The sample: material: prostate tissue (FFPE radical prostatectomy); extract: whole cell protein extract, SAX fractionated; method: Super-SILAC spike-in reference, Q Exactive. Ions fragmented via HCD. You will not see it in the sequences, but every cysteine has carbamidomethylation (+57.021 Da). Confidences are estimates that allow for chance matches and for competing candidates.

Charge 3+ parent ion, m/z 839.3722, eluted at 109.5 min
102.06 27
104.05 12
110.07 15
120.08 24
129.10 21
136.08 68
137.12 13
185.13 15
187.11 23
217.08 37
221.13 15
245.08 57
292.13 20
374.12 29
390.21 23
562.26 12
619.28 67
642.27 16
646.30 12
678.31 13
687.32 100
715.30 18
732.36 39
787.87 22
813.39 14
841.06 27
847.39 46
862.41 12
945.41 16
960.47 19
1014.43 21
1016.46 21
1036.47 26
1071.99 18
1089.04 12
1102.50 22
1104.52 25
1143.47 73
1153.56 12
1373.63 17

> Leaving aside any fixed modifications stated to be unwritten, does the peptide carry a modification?
Yes, the peptide has deamidation on N14.

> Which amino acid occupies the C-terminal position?
That is arginine (R).

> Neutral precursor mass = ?
2515.095 Da, where the mass equals 3 times (m/z − 1.00728).

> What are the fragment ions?
Imm-E 102.06
Imm-M 104.05
a2 217.08
b2 245.08
b3 374.12
y4 390.21
y6 562.26
y7 619.28
y15-18^2 678.31
y15^2 687.32
b7 715.30
y8 732.36
y9 847.39
y10 960.47
b10 1014.43
y22^2 1036.47
y23^2 1071.99
y12 1104.52
b11 1143.47
y15 1373.63

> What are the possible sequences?
DEEAGGRPAMEPGN[+0.9840]GSLDLGGDSAGR
Assignment confidence: 0.99